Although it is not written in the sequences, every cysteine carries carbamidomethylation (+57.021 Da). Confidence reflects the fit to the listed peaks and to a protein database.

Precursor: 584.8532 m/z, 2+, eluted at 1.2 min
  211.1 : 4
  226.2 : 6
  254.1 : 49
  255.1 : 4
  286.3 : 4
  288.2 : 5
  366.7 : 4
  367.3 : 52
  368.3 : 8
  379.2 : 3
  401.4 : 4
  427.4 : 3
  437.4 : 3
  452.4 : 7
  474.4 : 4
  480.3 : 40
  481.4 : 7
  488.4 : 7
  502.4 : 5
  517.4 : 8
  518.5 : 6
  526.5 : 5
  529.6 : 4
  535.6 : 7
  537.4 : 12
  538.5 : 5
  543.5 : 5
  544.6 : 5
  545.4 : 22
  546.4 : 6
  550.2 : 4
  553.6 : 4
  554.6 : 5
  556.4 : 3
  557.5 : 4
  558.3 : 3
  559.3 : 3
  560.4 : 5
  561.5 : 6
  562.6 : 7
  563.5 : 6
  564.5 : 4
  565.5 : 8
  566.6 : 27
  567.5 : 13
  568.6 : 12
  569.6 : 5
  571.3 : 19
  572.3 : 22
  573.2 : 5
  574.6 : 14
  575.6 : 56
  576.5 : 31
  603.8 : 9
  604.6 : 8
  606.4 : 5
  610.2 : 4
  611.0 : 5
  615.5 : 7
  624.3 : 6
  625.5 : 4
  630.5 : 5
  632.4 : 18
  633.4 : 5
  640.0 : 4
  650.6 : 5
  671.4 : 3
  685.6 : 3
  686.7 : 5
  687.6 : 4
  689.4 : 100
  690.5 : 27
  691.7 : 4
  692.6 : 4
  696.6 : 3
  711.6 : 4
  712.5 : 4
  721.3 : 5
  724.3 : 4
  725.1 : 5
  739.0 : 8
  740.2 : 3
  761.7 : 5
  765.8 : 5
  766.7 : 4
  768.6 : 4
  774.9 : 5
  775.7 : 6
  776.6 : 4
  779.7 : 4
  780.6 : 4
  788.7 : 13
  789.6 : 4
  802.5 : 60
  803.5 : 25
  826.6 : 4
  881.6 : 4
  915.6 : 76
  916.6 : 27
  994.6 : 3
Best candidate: (+26.02)-VQLLGSGSILR [probable, 85%]
PTMs: an acetaldehyde adduct on the N-terminus; Calculated monoisotopic mass: 1167.6976 Da; Explained intensity: 59%; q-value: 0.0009; Observed mass: 1167.692 Da
Peaks accounted for: 288.2 = y2, 401.4 = y3, 488.4 = y4, 545.4 = y5, 632.4 = y6, 689.4 = y7, 802.5 = y8, 915.6 = y9, 254.1 = b2, 367.3 = b3, 480.3 = b4, 537.4 = b5, 881.6 = b9, 994.6 = b10, 615.5 = y6-NH3, 671.4 = y7-H2O, 606.4 = b6-H2O, 226.2 = a2, 452.4 = a4, 575.6 = prec-H2O^2, 368.3 = b3 iso1, 481.4 = b4 iso1, 538.5 = b5 iso1, 546.4 = y5 iso1, 633.4 = y6 iso1, 690.5 = y7 iso1, 803.5 = y8 iso1, 916.6 = y9 iso1

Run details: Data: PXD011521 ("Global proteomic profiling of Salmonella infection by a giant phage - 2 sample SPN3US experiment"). Proteolysis was carried out with trypsin. Which instrument? LTQ Orbitrap Velos. Fragments were measured at unit resolution, so match them within 0.5 m/z.